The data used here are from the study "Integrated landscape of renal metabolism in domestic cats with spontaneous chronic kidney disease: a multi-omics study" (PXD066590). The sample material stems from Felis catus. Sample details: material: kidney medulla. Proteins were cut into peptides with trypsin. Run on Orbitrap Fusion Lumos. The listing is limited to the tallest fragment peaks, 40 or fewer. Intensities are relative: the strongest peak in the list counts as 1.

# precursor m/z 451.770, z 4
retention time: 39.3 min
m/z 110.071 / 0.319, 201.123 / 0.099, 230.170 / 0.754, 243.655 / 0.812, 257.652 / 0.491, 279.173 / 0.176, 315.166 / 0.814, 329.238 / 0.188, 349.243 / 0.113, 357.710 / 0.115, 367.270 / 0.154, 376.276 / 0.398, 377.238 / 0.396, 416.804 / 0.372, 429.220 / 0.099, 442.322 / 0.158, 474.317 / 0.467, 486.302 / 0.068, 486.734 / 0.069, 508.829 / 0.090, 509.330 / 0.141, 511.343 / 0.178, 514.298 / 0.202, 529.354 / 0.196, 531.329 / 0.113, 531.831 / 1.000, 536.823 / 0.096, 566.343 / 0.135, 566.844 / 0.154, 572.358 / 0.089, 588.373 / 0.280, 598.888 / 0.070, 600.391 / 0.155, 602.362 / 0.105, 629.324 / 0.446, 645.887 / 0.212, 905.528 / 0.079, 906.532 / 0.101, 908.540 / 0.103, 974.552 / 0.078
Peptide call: (tmt)-FHDIDDVK(tmt)K(tmt) - very high
Modified residues: a TMT 6/10/11-plex tag on the N-terminus, a TMT 6/10/11-plex tag on K8 and a TMT 6/10/11-plex tag on K9 | Theoretical neutral mass: 1803.0499 Da | Intensity explained: 68% | Bonds covered: 8 of 8 | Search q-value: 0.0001 | Protein's organism: Felis catus | Precursor neutral mass: 1803.051 Da
Annotation:
531.831: y5²⁺
315.166: b3²⁺
230.170: tag ion
257.652: b2²⁺
474.317: y4²⁺
629.324: b3
376.276: y1
377.238: b1
416.804: y3²⁺
110.071: Imm-H
588.373: y6²⁺
645.887: y7²⁺
514.298: b2
367.270: y2²⁺
357.710: y8⁴⁺
349.243: a1
429.220: b5²⁺
572.358: internal DVK(tmt)
486.734: b6²⁺
486.302: a2